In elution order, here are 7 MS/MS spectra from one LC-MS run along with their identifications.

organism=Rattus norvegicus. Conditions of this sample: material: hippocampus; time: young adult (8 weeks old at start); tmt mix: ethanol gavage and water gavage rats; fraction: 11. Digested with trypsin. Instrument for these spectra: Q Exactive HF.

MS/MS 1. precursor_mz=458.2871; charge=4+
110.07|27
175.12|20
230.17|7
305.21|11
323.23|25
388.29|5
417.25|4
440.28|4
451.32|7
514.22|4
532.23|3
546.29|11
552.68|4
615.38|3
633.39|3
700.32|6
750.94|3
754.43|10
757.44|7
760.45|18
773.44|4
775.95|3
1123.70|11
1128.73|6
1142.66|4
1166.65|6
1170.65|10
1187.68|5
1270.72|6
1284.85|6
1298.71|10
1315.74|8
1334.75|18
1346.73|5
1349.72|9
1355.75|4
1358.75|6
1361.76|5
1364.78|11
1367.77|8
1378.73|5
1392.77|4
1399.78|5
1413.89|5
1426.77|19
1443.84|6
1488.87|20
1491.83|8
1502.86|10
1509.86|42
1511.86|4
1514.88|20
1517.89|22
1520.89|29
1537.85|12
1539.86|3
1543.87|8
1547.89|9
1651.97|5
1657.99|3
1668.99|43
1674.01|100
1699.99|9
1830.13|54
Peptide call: (+304.21)-K(+304.21)K(+304.21)DELER [fairly high, 90%]
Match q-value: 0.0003; From protein: Small ribosomal subunit protein uS7 (Rps5, P24050); Residues: 192-198
What each peak is: y1 = 175.12, intact tag = 305.21, y3 = 417.25, y4 = 546.29, b6+++ = 552.68, b3 = 1284.85, b4 = 1413.89, parent = 1830.13

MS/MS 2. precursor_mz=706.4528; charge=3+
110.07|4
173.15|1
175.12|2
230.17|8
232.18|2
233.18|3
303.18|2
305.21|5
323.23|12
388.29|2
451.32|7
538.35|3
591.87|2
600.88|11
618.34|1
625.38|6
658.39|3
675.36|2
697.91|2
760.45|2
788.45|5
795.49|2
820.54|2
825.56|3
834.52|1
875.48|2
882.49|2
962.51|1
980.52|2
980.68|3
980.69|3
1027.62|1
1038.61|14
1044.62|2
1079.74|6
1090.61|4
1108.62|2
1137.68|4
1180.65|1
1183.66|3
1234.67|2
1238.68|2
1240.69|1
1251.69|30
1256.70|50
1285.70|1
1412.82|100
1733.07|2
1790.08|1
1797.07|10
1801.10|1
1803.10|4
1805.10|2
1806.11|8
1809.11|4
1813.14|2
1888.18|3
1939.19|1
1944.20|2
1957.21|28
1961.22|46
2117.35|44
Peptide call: (+304.21)-GK(+304.21)EDVPK(+304.21)K(+304.21) [fairly high, 90%]
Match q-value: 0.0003
What each peak is: intact tag = 305.21, y1 = 451.32, y3 = 980.68, b4 = 1038.61, y4 = 1079.74, b5 = 1137.68, parent = 2117.35

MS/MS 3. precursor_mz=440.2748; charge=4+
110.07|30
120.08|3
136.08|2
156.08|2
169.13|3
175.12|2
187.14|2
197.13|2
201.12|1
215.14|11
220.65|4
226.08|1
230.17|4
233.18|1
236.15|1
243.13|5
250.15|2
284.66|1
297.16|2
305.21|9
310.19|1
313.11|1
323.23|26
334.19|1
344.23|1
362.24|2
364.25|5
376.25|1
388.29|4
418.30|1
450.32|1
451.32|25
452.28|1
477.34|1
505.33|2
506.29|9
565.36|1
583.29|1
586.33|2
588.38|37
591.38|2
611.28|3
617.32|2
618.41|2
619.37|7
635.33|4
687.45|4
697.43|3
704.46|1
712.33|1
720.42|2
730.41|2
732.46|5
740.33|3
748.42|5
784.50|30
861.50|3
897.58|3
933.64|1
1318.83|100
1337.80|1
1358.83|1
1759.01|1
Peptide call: (+304.21)-LENSIIPVHK(+304.21) [high, 99%]
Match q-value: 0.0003; From protein: Exocyst complex component 7 (Exoc7, O54922); Residues: 56-65
What each peak is: immonium H = 110.07, intact tag = 305.21, internal PVH = 334.19, y3++ = 344.23, b1 = 418.30, y1 = 451.32, y2 = 588.38, y3 = 687.45, a4 = 720.42, b4-H2O = 730.41, b4 = 748.42, y4 = 784.50, b5 = 861.50, y5 = 897.58

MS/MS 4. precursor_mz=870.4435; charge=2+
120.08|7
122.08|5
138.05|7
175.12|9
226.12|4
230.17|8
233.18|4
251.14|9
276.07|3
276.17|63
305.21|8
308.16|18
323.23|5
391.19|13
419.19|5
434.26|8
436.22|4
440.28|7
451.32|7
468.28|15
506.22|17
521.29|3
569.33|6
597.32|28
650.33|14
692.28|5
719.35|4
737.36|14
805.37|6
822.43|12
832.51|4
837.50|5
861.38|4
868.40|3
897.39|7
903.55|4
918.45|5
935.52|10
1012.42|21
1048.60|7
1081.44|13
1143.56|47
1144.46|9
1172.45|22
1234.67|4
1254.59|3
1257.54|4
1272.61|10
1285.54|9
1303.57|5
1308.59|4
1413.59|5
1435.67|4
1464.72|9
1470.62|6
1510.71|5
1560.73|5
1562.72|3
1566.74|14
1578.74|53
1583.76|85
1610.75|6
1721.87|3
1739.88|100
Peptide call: (+304.21)-YEPQLLADDDTR [high, 99%]
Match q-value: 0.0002
What each peak is: y1 = 175.12, y2 = 276.17, intact tag = 305.21, y3 = 391.19, a1 = 440.28, b1 = 468.28, y4 = 506.22, a2 = 569.33, b2 = 597.32, y6 = 692.28, y7 = 805.37, b4 = 822.43, y8 = 918.45, b5 = 935.52, b6 = 1048.60, y10 = 1143.56, b8 = 1234.67, y11-H2O = 1254.59, y11 = 1272.61, b10 = 1464.72, parent = 1739.88

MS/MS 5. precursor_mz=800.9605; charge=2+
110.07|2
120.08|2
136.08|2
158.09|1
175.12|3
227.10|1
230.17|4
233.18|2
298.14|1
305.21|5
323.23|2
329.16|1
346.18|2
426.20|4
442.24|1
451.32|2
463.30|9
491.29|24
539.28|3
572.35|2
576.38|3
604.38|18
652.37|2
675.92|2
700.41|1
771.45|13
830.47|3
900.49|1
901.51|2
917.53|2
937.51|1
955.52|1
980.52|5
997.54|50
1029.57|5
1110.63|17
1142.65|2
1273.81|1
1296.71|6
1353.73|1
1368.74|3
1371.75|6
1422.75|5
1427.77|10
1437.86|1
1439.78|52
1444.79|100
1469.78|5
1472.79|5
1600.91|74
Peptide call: (+304.21)-WIPEAQILGGGR [high, 99%]
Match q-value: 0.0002; From protein: Myotubularin-related protein 12 (Mtmr12, Q5FVM6); Residues: 647-658
What each peak is: y1-NH3 = 158.09, y1 = 175.12, internal PEA = 298.14, intact tag = 305.21, y4-NH3 = 329.16, y4 = 346.18, internal PEAQ = 426.20, y5-NH3 = 442.24, a1 = 463.30, b1 = 491.29, internal PEAQI = 539.28, y6 = 572.35, a2 = 576.38, b2 = 604.38, internal PEAQIL = 652.37, y7 = 700.41, y8 = 771.45, b4 = 830.47, y9 = 900.49, b5 = 901.51, y10-NH3 = 980.52, y10 = 997.54, b6 = 1029.57, y11 = 1110.63, b7 = 1142.65, parent = 1600.91

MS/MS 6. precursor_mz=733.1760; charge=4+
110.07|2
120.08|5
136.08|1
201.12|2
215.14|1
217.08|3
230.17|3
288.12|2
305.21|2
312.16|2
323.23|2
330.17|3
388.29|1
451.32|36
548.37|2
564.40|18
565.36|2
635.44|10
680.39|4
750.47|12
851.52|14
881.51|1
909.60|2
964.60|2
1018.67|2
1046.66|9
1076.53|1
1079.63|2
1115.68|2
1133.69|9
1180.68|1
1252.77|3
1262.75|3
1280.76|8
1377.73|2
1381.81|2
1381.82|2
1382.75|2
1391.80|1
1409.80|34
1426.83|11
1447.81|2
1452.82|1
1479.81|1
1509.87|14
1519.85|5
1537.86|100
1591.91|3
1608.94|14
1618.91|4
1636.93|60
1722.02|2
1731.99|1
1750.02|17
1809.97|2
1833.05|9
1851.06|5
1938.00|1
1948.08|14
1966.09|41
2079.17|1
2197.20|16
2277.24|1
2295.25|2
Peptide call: (+304.21)-K(+304.21)TAHSFEQVLTDITDAIK(+304.21) [high, 99%]
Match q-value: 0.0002
What each peak is: immonium H = 110.07, immonium F = 120.08, internal LT = 215.14, internal TD = 217.08, internal TDA = 288.12, intact tag = 305.21, internal LTD-H2O = 312.16, internal LTD = 330.17, y1 = 451.32, y2 = 564.40, y3 = 635.44, y4 = 750.47, y5 = 851.52, b3 = 909.60, y6 = 964.60, a4 = 1018.67, b4 = 1046.66, y7 = 1079.63, b5-H2O = 1115.68, b5 = 1133.69, y8 = 1180.68, a6 = 1252.77, b6-H2O = 1262.75, b6 = 1280.76, a7 = 1381.81, b7-H2O = 1391.80, b7 = 1409.80, a8 = 1509.87, b8-H2O = 1519.85, b8 = 1537.86, a9 = 1608.94, b9-H2O = 1618.91, b9 = 1636.93, a10 = 1722.02, b10-H2O = 1731.99, b10 = 1750.02, b11-H2O = 1833.05, b11 = 1851.06, b12-H2O = 1948.08, b12 = 1966.09, b13 = 2079.17, b15-H2O = 2277.24, b15 = 2295.25

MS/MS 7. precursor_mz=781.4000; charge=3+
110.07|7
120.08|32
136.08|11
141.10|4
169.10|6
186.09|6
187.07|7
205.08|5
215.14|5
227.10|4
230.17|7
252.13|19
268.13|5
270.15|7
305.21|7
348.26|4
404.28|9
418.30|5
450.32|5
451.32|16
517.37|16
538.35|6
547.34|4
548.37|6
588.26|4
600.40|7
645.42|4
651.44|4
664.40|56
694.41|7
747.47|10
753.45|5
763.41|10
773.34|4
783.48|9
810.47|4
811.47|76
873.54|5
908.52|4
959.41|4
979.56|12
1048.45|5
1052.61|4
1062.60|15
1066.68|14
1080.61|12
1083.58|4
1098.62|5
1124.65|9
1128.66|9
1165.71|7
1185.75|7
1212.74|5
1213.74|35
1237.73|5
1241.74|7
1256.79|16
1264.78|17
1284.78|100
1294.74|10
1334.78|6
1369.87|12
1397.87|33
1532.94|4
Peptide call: (+304.21)-VLM(+15.99)FPATLTPSTSSQGQADA [fairly high, 90%]
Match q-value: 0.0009; From protein: Aftiphilin (Aftph, A0A8I5ZX25); Residues: 943-962
What each peak is: immonium F = 120.08, y2-H2O = 187.07, y2 = 205.08, internal PAT-H2O = 252.13, internal PAT = 270.15, intact tag = 305.21, b1 = 404.28, b2 = 517.37, internal PSTSSQ = 588.26, b3-CH4SO = 600.40, b3 = 664.40, b4-CH4SO = 747.47, a4 = 783.48, b4 = 811.47, b5 = 908.52, b6 = 979.56, y11 = 1048.45, a7 = 1052.61, b7-H2O = 1062.60, b7 = 1080.61, b9 = 1294.74